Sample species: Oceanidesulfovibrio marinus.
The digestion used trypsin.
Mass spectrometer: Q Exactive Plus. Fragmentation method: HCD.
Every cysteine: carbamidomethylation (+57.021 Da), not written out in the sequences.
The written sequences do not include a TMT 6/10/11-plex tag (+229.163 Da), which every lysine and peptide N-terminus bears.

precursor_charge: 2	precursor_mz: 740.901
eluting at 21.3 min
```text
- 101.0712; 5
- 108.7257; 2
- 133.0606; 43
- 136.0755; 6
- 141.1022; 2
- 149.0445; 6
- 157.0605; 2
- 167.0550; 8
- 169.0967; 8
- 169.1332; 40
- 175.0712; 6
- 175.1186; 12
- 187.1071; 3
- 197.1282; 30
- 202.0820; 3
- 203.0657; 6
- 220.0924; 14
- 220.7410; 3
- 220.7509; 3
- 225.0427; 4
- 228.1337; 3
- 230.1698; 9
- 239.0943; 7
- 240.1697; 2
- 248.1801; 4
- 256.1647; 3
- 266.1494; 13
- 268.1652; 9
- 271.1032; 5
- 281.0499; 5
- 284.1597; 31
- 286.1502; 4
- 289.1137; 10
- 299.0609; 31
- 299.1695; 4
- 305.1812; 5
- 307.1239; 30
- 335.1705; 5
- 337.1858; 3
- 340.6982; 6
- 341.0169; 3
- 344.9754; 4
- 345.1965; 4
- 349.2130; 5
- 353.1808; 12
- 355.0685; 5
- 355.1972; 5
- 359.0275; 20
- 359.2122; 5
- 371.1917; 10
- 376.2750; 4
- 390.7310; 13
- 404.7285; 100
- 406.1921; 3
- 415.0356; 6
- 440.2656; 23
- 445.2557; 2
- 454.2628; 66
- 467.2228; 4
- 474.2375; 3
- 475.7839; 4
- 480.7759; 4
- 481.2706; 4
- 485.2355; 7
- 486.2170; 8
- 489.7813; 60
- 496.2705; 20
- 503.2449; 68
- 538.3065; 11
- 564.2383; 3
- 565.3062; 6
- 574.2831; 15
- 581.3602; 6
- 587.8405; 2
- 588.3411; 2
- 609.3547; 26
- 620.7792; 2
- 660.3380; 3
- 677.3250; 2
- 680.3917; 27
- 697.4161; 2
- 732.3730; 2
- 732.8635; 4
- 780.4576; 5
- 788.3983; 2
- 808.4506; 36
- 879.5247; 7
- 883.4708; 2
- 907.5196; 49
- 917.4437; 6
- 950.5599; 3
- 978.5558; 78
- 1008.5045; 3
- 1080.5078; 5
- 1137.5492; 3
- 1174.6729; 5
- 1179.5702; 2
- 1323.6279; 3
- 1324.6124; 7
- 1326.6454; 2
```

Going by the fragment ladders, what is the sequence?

Since the precursor at m/z 740.901 has charge 2+, its neutral mass is 1479.787 Da.

The y series is read from the C-terminus and starts from water plus a proton (19.018):
y1 133.0606: +114.0428 = N
y2 220.0924: +87.0318 = S
y3 307.1239: +87.0315 = S
y4 406.1921: +99.0682 = V
y5 503.2449: +97.0528 = P
y6 574.2831: +71.0382 = A
Step from the last y ion to MH+: 906.51 = a gap (residues unknown)

b ions, from the N-terminus, starting at a proton (1.007):
b1 359.2122: +358.2049 = E with the terminal +229.16
b2 496.2705: +137.0583 = H
b3 609.3547: +113.0842 = L/I
b4 680.3917: +71.0370 = A
b5 808.4506: +128.0589 = Q
b6 907.5196: +99.0690 = V
b7 978.5558: +71.0362 = A
b9 1174.6729: +196.1171 = a gap that fits P + V (order open)
Last b ion to MH+ minus water: 288.11 = a gap (residues unknown)

So the match is EHIAQVAPVSSN, and its mass works out to 1479.788 Da. The masses do not tell L from I, so that choice is not read from the ladders.

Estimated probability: 0.99
Marked peaks:
978.56 → b7
503.24 → y5
454.26 → b6 2+
489.78 → b7 2+
907.52 → b6
133.06 → y1
169.13 → PV-CO internal
808.45 → b5
284.16 → PVS internal
307.12 → y3
197.13 → PV internal
680.39 → b4
609.35 → b3
496.27 → b2
574.28 → y6
220.09 → y2
266.15 → PVS-H2O internal
538.31 → b8 2+
371.19 → PVSS internal
289.11 → y3-H2O
268.17 → VAP internal
230.17 → cleaved tag
486.22 → y5-NH3
169.10 → AP internal
879.52 → a6
485.24 → y5-H2O
581.36 → a3
175.07 → SS internal
203.07 → y2-NH3
780.46 → a5
101.07 → imm Q
359.21 → b1
1174.67 → b9
355.20 → APVS internal
481.27 → b7-NH3 2+
480.78 → b7-H2O 2+
299.17 → AQV internal
202.08 → y2-H2O
950.56 → a7
228.13 → QV internal
406.19 → y4
187.11 → VS internal
588.34 → b9 2+ isotope
157.06 → SS-H2O internal
445.26 → b6-H2O 2+
587.84 → b9 2+
141.10 → AP-CO internal